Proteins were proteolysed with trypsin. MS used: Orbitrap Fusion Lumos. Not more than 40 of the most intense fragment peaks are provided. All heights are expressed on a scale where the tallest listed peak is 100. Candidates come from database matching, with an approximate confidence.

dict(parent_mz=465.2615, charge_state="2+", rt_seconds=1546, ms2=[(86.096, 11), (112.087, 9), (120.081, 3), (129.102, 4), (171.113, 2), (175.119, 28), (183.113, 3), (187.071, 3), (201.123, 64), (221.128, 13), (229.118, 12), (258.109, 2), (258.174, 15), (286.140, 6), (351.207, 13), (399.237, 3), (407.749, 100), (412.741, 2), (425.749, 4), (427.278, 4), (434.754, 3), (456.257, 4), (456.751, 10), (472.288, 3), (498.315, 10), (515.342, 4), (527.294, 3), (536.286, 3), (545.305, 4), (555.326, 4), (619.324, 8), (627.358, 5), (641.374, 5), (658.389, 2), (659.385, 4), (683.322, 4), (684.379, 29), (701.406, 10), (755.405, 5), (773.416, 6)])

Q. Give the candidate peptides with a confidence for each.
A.
- DLGEALRR (prob. 99%)

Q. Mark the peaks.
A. 86.096 [L/I immonium], 112.087 [R-NH3 immonium], 171.113 [LG internal], 175.119 [y1], 187.071 [GE internal], 201.123 [a2], 229.118 [b2], 258.109 [GEA internal], 258.174 [y4^2+], 286.140 [b3], 351.207 [y6^2+], 399.237 [y7-NH3^2+], 407.749 [y7^2+], 427.278 [y3-NH3], 456.257 [p-H2O^2+], 456.751 [p-NH3^2+], 498.315 [y4-NH3], 515.342 [y4], 627.358 [y5-NH3], 684.379 [y6-NH3], 701.406 [y6], 755.405 [b7]

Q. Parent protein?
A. Pyridoxal 5'-phosphate synthase subunit PdxS (pdxS, A0A0S3UJQ7), residues 130 to 137.

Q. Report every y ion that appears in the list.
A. y1, y4, y6 and y7.